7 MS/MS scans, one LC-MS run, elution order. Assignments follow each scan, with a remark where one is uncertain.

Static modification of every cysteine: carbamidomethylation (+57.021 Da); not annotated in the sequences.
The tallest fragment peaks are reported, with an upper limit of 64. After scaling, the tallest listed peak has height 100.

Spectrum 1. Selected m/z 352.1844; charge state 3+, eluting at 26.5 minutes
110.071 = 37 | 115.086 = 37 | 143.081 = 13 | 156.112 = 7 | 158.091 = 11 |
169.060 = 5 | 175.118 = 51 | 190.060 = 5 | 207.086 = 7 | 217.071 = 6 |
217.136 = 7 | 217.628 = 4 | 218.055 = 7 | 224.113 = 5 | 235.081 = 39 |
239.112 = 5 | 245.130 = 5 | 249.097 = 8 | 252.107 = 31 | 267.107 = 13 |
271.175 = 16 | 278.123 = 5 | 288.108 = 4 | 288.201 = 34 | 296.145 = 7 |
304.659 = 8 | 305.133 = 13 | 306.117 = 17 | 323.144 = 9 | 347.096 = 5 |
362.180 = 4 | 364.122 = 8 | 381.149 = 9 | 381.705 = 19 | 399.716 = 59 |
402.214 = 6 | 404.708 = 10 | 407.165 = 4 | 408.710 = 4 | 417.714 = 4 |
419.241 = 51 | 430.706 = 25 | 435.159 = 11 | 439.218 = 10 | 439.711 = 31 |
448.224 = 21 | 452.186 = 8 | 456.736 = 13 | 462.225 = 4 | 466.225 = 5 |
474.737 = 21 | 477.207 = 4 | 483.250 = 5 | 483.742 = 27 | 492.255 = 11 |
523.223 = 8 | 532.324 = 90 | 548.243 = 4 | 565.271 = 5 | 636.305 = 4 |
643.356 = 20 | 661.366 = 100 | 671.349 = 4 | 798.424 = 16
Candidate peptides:
1. AANHELMLR [very high, 99%]
Mass error: -7.2 ppm
Share of listed intensity explained: 70%
Protein match: Coiled-coil domain-containing protein 89 (CCDC89, Q8N998)
Residues the ladder does not order: none
Peak assignments:
- y1, 175.118
- y2, 288.201
- y3, 419.241
- y4, 532.324
- y5, 661.366
- y6, 798.424
- y6++, 399.716
- y7++, 456.736
- y8++, 492.255
- b2, 143.081
- b5, 523.223
- b6, 636.305
- y1-NH3, 158.091
- y2-NH3, 271.175
- y3-NH3, 402.214
- y5-H2O, 643.356
- y7-NH3++, 448.224
- y8-H2O++, 483.250
- y8-NH3++, 483.742
- b3-H2O, 239.112
- a2, 115.086
- int(LM-CO), 217.136
- int(NH-CO), 224.113
- int(LM), 245.130
- int(HE-H2O), 249.097
- int(NH), 252.107
- int(HE), 267.107
- int(ANH), 323.144
- int(NHE), 381.149
- int(ANHE), 452.186
- imm. H, 110.071

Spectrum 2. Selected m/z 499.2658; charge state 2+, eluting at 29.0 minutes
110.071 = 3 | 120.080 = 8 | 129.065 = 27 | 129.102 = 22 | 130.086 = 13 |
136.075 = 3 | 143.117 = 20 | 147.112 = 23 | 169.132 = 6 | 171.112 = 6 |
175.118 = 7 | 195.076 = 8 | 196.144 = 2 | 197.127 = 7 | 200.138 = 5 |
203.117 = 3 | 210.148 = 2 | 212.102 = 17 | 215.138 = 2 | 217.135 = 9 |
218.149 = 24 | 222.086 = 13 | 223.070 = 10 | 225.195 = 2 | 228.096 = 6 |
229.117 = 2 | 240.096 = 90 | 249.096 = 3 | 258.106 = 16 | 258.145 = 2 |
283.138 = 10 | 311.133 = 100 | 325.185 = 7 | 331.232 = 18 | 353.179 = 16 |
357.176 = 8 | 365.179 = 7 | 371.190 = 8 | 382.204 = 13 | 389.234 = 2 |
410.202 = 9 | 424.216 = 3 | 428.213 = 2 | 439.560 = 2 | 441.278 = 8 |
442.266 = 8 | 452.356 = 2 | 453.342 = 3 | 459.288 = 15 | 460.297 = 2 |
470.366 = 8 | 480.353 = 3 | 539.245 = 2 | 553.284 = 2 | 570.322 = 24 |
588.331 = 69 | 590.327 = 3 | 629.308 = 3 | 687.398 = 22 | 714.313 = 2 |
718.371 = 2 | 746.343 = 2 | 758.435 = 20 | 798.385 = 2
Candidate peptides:
1. [-17.0265]-QQAVEQIAK [very high, 99%]
Mass error: -7.0 ppm
Share of listed intensity explained: 80%
Protein match: Coiled-coil domain-containing protein 89 (CCDC89, Q8N998)
Residues the ladder does not order: Q1-Q2
Peak assignments:
- y1, 147.112
- y2, 218.149
- y3, 331.232
- y4, 459.288
- y5, 588.331
- y6, 687.398
- y7, 758.435
- b2, 240.096
- b3, 311.133
- b4, 410.202
- b5, 539.245
- y1-H2O, 129.102
- y1-NH3, 130.086
- y2-H2O, 200.138
- y4-H2O, 441.278
- y4-NH3, 442.266
- y5-H2O, 570.322
- b2-H2O, 222.086
- b2-NH3, 223.070
- a2, 212.102
- a3, 283.138
- a4, 382.204
- int(AV-CO), 143.117
- int(AV), 171.112
- int(VE), 229.117
- int(EQ), 258.106
- int(EQI-H2O), 353.179
- int(VEQ), 357.176
- int(EQI), 371.190
- int(QAVE), 428.213

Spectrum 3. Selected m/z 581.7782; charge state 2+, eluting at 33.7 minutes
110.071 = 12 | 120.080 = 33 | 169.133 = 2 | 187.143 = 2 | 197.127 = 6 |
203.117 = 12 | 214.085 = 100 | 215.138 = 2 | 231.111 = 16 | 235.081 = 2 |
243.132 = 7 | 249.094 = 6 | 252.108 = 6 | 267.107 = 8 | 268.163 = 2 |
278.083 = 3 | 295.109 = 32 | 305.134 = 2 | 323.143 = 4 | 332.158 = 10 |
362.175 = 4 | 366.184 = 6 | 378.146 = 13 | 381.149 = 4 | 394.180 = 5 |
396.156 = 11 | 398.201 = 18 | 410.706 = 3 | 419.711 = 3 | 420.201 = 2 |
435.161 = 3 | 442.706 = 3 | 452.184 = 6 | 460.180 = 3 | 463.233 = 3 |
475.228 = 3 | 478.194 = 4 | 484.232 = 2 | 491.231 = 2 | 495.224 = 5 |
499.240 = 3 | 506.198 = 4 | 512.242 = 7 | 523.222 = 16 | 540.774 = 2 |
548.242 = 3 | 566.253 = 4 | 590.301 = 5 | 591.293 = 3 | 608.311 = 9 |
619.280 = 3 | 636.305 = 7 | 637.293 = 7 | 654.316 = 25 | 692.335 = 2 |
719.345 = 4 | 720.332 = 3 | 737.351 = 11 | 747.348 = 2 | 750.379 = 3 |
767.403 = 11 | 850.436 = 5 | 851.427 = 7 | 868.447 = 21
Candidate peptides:
1. FM[+15.9949]TLAANHEL [very high, 99%]
Mass error: -6.0 ppm
Share of listed intensity explained: 56%
Protein match: Coiled-coil domain-containing protein 89 (CCDC89, Q8N998)
Residues the ladder does not order: F1-M2, H8-L10
Peak assignments:
- y3, 398.201
- y4, 512.242
- y6, 654.316
- y7, 767.403
- y8, 868.447
- b2, 295.109
- b3, 396.156
- y2-H2O, 243.132
- y5-NH3, 566.253
- y6-H2O, 636.305
- y6-NH3, 637.293
- y7-NH3, 750.379
- y8-H2O, 850.436
- y8-NH3, 851.427
- y9-H2O++, 499.240
- b2-CH4SO, 231.111
- b3-CH4SO, 332.158
- b3-H2O, 378.146
- b4-H2O, 491.231
- b7-H2O, 747.348
- b8-H2O++, 442.706
- int(TL-CO), 187.143
- int(TL-H2O), 197.127
- int(TL), 215.138
- int(NH), 252.108
- int(HE), 267.107
- int(ANH), 323.143
- int(NHE), 381.149
- int(AANH), 394.180
- int(ANHE), 452.184
- imm. H, 110.071
- imm. F, 120.080

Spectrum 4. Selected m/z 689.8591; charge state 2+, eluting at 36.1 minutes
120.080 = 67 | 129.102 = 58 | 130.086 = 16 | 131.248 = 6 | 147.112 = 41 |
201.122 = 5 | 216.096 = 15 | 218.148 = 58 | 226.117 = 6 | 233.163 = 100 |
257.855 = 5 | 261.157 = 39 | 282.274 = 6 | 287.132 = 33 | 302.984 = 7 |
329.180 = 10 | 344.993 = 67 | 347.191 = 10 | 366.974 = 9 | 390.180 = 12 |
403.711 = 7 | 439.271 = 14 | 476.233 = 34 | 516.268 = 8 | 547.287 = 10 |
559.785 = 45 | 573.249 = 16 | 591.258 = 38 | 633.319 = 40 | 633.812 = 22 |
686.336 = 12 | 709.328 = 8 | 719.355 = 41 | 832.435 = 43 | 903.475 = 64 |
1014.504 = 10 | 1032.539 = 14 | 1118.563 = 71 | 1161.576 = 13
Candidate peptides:
1. LFSQALKDEEAK [very high, 99%]
Mass error: -7.5 ppm
Share of listed intensity explained: 83%
Protein match: Coiled-coil domain-containing protein 89 (CCDC89, Q8N998)
Residues the ladder does not order: none
Peak assignments:
- y1, 147.112
- y2, 218.148
- y3, 347.191
- y4, 476.233
- y5, 591.258
- y6, 719.355
- y7, 832.435
- y8, 903.475
- y9++, 516.268
- y10, 1118.563
- y10++, 559.785
- y11++, 633.319
- b2, 261.157
- b5, 547.287
- b9, 1032.539
- b10, 1161.576
- y1-H2O, 129.102
- y1-NH3, 130.086
- y2-NH3, 201.122
- y3-H2O, 329.180
- y5-H2O, 573.249
- y9-NH3, 1014.504
- a2, 233.163
- int(SQ), 216.096
- int(SQA), 287.132
- imm. F, 120.080

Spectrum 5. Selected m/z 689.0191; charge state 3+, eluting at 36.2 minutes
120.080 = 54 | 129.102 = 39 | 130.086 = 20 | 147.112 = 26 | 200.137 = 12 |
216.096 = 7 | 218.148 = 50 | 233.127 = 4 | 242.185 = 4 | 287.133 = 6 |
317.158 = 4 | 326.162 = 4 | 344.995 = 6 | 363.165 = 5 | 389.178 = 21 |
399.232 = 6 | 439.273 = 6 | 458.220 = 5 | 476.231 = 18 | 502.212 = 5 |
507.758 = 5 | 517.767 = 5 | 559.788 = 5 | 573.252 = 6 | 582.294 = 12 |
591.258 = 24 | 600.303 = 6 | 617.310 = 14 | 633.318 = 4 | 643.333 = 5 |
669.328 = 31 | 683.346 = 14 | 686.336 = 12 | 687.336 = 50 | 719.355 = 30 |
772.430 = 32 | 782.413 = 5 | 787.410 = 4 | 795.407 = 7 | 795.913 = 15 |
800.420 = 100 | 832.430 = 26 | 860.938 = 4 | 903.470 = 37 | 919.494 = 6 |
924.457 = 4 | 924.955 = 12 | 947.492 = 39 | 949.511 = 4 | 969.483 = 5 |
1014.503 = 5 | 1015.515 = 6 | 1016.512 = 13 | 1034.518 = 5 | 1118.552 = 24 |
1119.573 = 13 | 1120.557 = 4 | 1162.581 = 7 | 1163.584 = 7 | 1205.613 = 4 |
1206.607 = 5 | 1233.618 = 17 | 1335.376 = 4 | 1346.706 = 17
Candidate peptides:
1. RLENSSLFSQALKDEEAK [very high, 99%]
Mass error: -6.4 ppm
Share of listed intensity explained: 86%
Protein match: Coiled-coil domain-containing protein 89 (CCDC89, Q8N998)
Residues the ladder does not order: R1-E3, N4-S5
Peak assignments:
- y1, 147.112
- y2, 218.148
- y4, 476.231
- y5, 591.258
- y6, 719.355
- y7, 832.430
- y8, 903.470
- y10, 1118.552
- y10++, 559.788
- y11++, 633.318
- b3, 399.232
- b5, 600.303
- b6, 687.336
- b7, 800.420
- b8, 947.492
- b9, 1034.518
- b9++, 517.767
- b10, 1162.581
- b11, 1233.618
- b11++, 617.310
- b12, 1346.706
- b14++, 795.407
- b16++, 924.457
- y1-H2O, 129.102
- y1-NH3, 130.086
- y2-H2O, 200.137
- y4-H2O, 458.220
- y5-H2O, 573.252
- y5-H2O++, 287.133
- y9-NH3, 1014.503
- y9-NH3++, 507.758
- b5-H2O, 582.294
- b6-H2O, 669.328
- b7-H2O, 782.413
- b9-H2O, 1016.512
- a7, 772.430
- a8, 919.494
- a11, 1205.613
- precursor-NH3+++, 683.346
- int(SQ), 216.096
- int(LK), 242.185
- int(FSQ), 363.165
- int(KDEE), 502.212
- imm. F, 120.080
- b10 M+1, 1163.584
- a11 M+1, 1206.607

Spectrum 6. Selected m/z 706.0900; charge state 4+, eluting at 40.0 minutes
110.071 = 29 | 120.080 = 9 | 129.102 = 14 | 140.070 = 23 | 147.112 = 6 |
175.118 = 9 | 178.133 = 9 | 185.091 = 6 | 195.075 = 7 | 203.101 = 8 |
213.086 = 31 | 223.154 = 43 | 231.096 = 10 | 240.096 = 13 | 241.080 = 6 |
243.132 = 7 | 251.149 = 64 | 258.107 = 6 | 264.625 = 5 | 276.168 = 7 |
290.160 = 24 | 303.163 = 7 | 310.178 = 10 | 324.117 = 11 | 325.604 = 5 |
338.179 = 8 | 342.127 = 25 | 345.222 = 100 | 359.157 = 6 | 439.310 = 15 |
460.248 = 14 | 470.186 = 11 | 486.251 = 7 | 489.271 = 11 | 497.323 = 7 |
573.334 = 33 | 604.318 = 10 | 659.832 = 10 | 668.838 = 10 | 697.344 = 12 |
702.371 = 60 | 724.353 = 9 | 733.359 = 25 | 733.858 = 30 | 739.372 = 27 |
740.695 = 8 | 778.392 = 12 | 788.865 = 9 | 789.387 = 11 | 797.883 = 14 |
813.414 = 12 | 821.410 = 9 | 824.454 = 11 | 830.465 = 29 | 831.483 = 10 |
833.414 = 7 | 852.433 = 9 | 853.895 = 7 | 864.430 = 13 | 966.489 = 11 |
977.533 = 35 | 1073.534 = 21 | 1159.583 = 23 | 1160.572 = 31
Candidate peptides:
1. EKQNEKLNNQEEETEFKELDGLR isolated at M+1 [very low, 30%]
2. EKQNEKLNN[+0.9840]QEEETEFKELDGLR [very low, 25%]
3. EKQNEKLNNQ[+0.9840]EEETEFKELDGLR [very low, 20%]
4. EKQNEKLN[+0.9840]NQEEETEFKELDGLR [very low, 10%]
5. another sequence or form [very low, 15%]
Protein match: Coiled-coil domain-containing protein 89 (CCDC89, Q8N998)
Peak assignments (top candidate):
- y1, 175.118
- y3, 345.222
- y4, 460.248
- y5, 573.334
- y6, 702.371
- y7, 830.465
- y8, 977.533
- y8++, 489.271
- y10++, 604.318
- y11++, 668.838
- y12++, 733.359
- y13++, 797.883
- y11-H2O++, 659.832
- y12-H2O++, 724.353
- y13-H2O++, 788.865
- b3-NH3++, 185.091
- b6-H2O, 739.372
- b8-H2O, 966.489
- int(ET-CO), 203.101
- int(ET-H2O), 213.086
- int(ET), 231.096
- int(QE-H2O), 240.096
- int(EL), 243.132
- int(QE), 258.107
- int(FK), 276.168
- int(KELD), 486.251
- imm. F, 120.080
- y12++ M+1, 733.858

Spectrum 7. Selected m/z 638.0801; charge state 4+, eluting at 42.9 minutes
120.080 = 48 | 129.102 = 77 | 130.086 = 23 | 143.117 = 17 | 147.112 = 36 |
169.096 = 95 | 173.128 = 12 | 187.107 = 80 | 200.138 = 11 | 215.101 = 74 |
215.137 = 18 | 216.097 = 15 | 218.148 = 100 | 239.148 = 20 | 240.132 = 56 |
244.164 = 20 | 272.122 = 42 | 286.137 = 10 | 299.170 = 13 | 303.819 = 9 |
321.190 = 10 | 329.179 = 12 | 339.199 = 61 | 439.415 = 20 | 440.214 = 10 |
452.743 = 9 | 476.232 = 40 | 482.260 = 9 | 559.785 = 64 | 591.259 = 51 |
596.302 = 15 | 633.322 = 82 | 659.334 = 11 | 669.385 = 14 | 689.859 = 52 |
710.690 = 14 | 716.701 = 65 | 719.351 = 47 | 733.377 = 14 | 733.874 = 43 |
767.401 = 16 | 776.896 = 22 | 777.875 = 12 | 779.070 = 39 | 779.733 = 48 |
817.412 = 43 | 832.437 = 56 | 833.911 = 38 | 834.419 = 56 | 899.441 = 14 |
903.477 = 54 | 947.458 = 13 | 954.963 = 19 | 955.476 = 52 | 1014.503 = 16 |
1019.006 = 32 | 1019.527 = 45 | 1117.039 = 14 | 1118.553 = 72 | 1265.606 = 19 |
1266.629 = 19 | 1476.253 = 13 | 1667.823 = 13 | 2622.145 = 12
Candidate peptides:
1. NEKLRLENSSLFSQALKDEEAK [very high, 99%]
Mass error: -8.6 ppm
Share of listed intensity explained: 47%
Protein match: Coiled-coil domain-containing protein 89 (CCDC89, Q8N998)
Residues the ladder does not order: N1-R5, L6-E7, S13-Q14
Peak assignments:
- y1, 147.112
- y2, 218.148
- y4, 476.232
- y5, 591.259
- y6, 719.351
- y7, 832.437
- y8, 903.477
- y10, 1118.553
- y10++, 559.785
- y11++, 633.322
- y12++, 689.859
- y13++, 733.377
- y14++, 776.896
- y15++, 833.911
- y17++, 954.963
- b5++, 321.190
- y1-H2O, 129.102
- y1-NH3, 130.086
- y2-H2O, 200.138
- y3-H2O, 329.179
- y9-NH3, 1014.503
- a2, 216.097
- imm. F, 120.080
- y15++ M+1, 834.419

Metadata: This one is from Homo sapiens. Ions fragmented via HCD.